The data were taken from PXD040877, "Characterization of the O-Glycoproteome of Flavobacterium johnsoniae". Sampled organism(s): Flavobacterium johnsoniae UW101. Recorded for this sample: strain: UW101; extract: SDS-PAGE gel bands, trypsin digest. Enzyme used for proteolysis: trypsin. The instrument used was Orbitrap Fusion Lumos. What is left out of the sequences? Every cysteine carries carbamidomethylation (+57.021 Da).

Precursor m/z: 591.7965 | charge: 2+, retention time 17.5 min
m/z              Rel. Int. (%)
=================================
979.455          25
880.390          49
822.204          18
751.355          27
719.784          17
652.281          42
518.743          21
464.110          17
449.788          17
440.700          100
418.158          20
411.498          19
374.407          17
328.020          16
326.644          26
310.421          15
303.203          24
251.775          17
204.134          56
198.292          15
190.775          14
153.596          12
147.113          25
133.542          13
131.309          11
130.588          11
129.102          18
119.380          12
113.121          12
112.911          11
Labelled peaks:
147.113  y1+
204.134  y2+
303.203  y3+
652.281  b5+
326.644  b5++
751.355  b6+
880.390  b7+
440.700  b7++
979.455  b8+
518.743  b9++
129.102  y1-H2O+
Best match: NRDEHVEVGK
Match confidence: almost certain
Molecular formula: C48H79N17O18
Precursor mass error: -0.4 ppm
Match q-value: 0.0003
From protein: Pectin or pectate lyase-like protein Polysaccharide lyase family 1 (Fjoh_4098, A5FCG0)
Observed mass: 1181.578 Da
Residues whose order the peaks leave open: N1-H5